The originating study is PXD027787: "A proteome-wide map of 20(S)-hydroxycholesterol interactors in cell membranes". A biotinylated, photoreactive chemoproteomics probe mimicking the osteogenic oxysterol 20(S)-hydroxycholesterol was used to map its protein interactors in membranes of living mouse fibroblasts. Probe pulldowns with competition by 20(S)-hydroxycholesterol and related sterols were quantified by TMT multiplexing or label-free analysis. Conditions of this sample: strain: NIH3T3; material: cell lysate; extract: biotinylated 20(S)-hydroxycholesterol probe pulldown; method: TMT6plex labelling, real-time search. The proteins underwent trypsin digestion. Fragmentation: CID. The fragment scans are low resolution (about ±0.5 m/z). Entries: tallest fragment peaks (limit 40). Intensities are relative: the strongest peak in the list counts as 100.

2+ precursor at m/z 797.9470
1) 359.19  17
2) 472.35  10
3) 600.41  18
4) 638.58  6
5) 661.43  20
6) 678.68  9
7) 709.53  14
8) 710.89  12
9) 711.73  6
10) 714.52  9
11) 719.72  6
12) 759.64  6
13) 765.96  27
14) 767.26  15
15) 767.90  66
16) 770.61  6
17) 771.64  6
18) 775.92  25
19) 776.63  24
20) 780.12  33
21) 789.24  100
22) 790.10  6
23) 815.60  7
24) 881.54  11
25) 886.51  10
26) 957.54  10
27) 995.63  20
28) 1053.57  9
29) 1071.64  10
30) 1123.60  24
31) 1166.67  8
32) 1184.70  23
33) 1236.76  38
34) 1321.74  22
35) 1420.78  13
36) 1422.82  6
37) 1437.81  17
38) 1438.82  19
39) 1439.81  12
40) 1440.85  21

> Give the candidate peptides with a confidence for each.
{"(tmt)-ELQNTAANLHVR": 0.99}

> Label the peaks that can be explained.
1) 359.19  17 b1
2) 472.35  10 b2
3) 600.41  18 b3
4) 638.58  6 y5
5) 661.43  20 b10²⁺
6) 678.68  9 ?
7) 709.53  14 y6
8) 710.89  12 ?
9) 711.73  6 ?
10) 714.52  9 b4
11) 719.72  6 ?
12) 759.64  6 ?
13) 765.96  27 ?
14) 767.26  15 ?
15) 767.90  66 ?
16) 770.61  6 ?
17) 771.64  6 ?
18) 775.92  25 ?
19) 776.63  24 ?
20) 780.12  33 ?
21) 789.24  100 prec-H2O²⁺
22) 790.10  6 ?
23) 815.60  7 b5
24) 881.54  11 y8
25) 886.51  10 b6
26) 957.54  10 b7
27) 995.63  20 y9
28) 1053.57  9 b8-H2O
29) 1071.64  10 b8
30) 1123.60  24 y10
31) 1166.67  8 b9-H2O
32) 1184.70  23 b9
33) 1236.76  38 y11
34) 1321.74  22 b10
35) 1420.78  13 b11
36) 1422.82  6 ?
37) 1437.81  17 ?
38) 1438.82  19 ?
39) 1439.81  12 ?
40) 1440.85  21 ?